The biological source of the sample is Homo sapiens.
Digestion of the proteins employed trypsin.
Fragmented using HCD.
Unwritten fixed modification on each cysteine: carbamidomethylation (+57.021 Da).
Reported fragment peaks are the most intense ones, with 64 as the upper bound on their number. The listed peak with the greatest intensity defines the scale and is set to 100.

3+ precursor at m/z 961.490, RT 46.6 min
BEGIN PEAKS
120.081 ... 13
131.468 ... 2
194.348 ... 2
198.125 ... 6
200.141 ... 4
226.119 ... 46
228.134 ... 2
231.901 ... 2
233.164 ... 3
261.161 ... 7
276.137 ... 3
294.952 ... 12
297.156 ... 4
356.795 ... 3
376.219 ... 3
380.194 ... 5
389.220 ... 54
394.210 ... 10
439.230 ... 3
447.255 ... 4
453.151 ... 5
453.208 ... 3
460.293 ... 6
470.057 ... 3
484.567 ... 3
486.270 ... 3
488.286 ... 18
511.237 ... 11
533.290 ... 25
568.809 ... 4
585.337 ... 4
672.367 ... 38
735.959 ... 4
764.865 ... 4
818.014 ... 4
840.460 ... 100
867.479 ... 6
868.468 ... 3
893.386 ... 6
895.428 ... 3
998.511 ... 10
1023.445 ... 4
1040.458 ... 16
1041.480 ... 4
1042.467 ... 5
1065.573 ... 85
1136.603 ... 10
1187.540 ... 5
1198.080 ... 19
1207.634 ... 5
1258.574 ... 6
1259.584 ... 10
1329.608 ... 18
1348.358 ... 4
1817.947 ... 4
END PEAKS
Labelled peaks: y4 at 376.219; y5 +A at 447.255; y8 +PGA at 672.367; y10 +PA at 840.460; y12 +PQ at 1065.573; y12++ at 533.290; y13 +A at 1136.603; y13++ at 568.809; y14 +A at 1207.634; y25++ at 1198.080; b2 +IF at 261.161; b3 +Q at 389.220; b4 +V at 488.286; b5 +P at 585.337; b8 +PGQ at 867.479; b9 +M at 998.511; a2 at 233.164; a4 at 460.293; internal PQ-CO at 198.125; internal QV-CO at 200.141; internal PQ at 226.119; internal QV at 228.134; internal APQ at 297.156; internal PPGQ at 380.194; internal APQP at 394.210; internal PGAAAA at 439.230; internal PPGQM at 511.237; immonium F at 120.081
Plausible peptides:
1. IFQVPPGQMPN[Deamidated]GNFFAAPQPAPGAAAASK (prob. 0.55)
2. IFQVPPGQMPNGNFFAAPQPAPGAAAASK as its M+1 isotope (prob. 0.20)
3. IFQVPPGQMPNGN[Deamidated]FFAAPQPAPGAAAASK (prob. 0.10)
Taxon: Homo sapiens